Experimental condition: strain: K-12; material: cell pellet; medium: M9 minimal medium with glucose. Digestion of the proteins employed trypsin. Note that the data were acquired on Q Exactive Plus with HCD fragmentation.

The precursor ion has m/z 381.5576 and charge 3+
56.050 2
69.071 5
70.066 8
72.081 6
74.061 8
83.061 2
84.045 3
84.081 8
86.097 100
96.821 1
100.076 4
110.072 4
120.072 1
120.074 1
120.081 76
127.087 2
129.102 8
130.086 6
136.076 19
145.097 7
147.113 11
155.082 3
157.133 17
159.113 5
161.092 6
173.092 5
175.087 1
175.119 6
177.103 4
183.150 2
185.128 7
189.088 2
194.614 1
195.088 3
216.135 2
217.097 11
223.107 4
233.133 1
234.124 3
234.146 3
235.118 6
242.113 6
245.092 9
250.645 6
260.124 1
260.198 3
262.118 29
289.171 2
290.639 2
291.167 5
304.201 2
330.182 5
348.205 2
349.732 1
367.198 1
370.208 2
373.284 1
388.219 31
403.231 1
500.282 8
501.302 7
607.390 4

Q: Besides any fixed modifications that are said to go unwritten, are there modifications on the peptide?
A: Negative.

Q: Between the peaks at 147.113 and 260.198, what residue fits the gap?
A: Between the peaks lies a gap of 113.085, matching leucine or isoleucine (L/I), for which the residue mass is 113.084.

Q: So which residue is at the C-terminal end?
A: Lysine (K)

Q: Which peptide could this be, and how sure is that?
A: IATSYPHLLK
How sure: 98%

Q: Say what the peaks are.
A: y1 +K (147.113), y1++ (74.061), y2 +L (260.198), y3 +L (373.284), y5 +PH (607.390), y5++ (304.201), b2 +IA (185.128), y1-H2O (129.102), y1-NH3 (130.086), a2 (157.133), ATS-H2O internal (242.113), ATS internal (260.124), PHL internal (348.205), imm. P (70.066), imm. K-NH3 (84.081), imm. L/I (86.097), imm. H (110.072), imm. Y (136.076)

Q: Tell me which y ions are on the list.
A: y1, y2, y3 and y5.

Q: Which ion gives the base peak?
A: The annotation at m/z 86.097 is imm. L/I, which stands for the immonium ion of leucine or isoleucine.

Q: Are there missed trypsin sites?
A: It has none.

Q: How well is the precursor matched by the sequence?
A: By calculation the m/z is 381.5571, which means an error of +1.2 ppm.